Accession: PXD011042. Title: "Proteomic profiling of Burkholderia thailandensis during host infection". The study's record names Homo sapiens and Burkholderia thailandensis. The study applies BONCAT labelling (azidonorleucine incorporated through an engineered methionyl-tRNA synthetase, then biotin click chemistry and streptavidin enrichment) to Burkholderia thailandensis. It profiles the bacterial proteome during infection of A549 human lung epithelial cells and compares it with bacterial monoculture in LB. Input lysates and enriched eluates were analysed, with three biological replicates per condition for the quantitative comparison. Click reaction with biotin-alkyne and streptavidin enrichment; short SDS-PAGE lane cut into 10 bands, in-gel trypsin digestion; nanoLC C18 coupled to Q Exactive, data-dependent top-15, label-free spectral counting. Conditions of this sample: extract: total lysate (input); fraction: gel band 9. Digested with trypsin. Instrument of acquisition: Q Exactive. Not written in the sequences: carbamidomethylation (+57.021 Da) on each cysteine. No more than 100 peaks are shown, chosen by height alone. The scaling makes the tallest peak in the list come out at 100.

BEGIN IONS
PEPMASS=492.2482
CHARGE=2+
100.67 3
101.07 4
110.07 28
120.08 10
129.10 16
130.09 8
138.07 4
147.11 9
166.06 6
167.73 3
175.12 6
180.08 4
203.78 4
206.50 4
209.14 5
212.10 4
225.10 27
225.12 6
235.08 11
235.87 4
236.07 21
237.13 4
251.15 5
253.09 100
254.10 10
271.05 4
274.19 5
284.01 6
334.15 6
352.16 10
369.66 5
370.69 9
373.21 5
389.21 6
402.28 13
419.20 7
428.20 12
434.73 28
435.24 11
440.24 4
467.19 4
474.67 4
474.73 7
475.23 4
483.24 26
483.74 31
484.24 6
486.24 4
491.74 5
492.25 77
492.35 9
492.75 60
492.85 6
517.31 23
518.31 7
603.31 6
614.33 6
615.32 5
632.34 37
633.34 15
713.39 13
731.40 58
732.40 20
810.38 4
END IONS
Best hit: DHVDDRVK [almost certain, 99%]
Mods: none | Formula: C40H66N14O15 | Mass error: -1.4 ppm | Matched intensity: 76% | Bonds covered: 7 of 7 | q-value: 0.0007 | Neutral mass: 982.482 Da
Identified fragments:
- 147.11: y1+
- 402.28: y3+
- 517.31: y4+
- 632.34: y5+
- 731.40: y6+
- 434.73: y7++
- 253.09: b2+
- 352.16: b3+
- 467.19: b4+
- 369.66: b6++
- 419.20: b7++
- 129.10: y1-H2O+
- 130.09: y1-NH3+
- 614.33: y5-H2O+
- 615.32: y5-NH3+
- 713.39: y6-H2O+
- 235.08: b2-H2O+
- 334.15: b3-H2O+
- 225.10: a2+
- 483.24: parent-H2O++
- 483.74: parent-NH3++
- 492.25: parent++
- 209.14: HV-CO internal
- 237.13: HV internal
- 110.07: immonium H
- 254.10: b2+ isotope
- 435.24: y7++ isotope
- 484.24: parent-NH3++ isotope
- 492.75: parent++ isotope
- 518.31: y4+ isotope
- 633.34: y5+ isotope